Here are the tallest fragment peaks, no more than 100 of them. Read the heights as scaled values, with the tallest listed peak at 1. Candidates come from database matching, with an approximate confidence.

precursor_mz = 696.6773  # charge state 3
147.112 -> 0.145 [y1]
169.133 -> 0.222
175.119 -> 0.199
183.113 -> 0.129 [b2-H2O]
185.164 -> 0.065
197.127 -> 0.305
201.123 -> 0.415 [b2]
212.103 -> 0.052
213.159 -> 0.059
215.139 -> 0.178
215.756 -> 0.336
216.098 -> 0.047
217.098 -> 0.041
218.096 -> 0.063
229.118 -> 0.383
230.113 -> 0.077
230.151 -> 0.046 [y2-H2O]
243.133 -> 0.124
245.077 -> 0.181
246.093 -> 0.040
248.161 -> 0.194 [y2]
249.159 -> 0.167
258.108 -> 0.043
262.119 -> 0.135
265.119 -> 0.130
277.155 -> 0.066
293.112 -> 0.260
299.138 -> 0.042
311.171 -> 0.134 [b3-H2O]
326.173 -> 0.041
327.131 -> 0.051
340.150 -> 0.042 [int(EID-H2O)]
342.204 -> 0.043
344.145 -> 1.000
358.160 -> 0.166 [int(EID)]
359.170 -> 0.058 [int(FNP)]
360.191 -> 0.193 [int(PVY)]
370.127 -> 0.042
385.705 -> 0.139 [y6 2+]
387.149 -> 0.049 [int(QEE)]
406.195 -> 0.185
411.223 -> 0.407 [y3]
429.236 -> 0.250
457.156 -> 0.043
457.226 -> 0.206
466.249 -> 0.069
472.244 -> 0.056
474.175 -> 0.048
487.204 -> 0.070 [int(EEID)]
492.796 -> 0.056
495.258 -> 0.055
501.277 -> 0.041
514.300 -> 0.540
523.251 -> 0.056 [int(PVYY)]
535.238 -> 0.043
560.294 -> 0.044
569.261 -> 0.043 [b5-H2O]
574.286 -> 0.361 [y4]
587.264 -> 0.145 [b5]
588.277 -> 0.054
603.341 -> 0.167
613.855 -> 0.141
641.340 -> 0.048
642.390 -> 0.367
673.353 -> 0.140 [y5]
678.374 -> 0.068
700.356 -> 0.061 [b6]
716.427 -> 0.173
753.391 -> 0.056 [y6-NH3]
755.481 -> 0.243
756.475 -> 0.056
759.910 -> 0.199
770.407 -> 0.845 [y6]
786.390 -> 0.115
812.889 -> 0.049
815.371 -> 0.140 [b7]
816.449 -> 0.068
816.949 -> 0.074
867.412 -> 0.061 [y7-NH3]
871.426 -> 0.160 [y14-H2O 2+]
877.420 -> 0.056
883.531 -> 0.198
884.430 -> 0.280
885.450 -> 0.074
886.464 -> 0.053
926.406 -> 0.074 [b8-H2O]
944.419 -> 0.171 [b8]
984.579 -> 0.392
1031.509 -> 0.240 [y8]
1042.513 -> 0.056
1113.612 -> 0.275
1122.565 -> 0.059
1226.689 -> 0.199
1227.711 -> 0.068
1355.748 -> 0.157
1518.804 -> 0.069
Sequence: LSQEEIDEIFNPVYYTK [99%]
Error: +0.1 ppm; Cleavages seen: 12 of 16; Source protein: Adenylosuccinate lyase (purB, P72478); Residues: 403-419; Order not fixed by the main ion series: L1-S2, Q3-E5, F10-N11
Probable co-eluting peptide: LDDIIYELETQIKPLER, 3+, precursor 696.71. Ions: 175.119 -> y1, 229.118 -> b2, 344.145 -> b3, 457.226 -> b4, 514.300 -> y4, 642.390 -> y5, 883.531 -> y7, 984.579 -> y8, 1355.748 -> y11, 1518.804 -> y12

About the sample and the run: The specimen is from Streptococcus mutans serotype C. Recorded for this sample: material: cytoplasmic membrane; medium: Terleckyj defined medium; genotype: srtA deletion. Proteins were subjected to digestion with trypsin. Analysis was carried out on Q Exactive HF.